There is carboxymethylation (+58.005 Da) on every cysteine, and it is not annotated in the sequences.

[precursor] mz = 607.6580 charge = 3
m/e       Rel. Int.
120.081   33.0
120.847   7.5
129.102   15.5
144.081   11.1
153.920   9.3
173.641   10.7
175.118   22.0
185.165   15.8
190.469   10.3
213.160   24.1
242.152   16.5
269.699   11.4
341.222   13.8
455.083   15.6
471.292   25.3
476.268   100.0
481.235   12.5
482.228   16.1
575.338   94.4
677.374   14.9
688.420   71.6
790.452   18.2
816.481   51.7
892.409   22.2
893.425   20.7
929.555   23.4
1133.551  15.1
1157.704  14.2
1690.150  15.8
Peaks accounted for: [(175.118, "y1 +R"), (476.268, "y4 +GML"), (575.338, "y5 +V"), (688.420, "y6 +L"), (816.481, "y7 +Q"), (929.555, "y8 +L"), (892.409, "b8"), (1133.551, "b10 +LQ"), (185.165, "internal VL-CO"), (213.160, "internal VL"), (242.152, "internal LQ"), (341.222, "internal VLQ"), (120.081, "imm F")]
Sequence: EKDGEFSVLQLVGMLR, probable
Mods: none
Molecular formula: C80H133N21O25S
Monoisotopic mass: 1819.9502 Da
Precursor error: +1.1 ppm
Share of listed intensity explained: 69%
Cleavages seen: 6 of 15
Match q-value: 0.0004
Observed mass: 1819.952 Da

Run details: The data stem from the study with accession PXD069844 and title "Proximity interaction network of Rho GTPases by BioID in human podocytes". Species sampled: Homo sapiens. Sample details: material: immortalized podocytes, streptavidin pulldown; treatment: BioID bait Rac1; genotype: nucleotide-free mutant. The digest was prepared with trypsin. Note that the instrument was Orbitrap Fusion.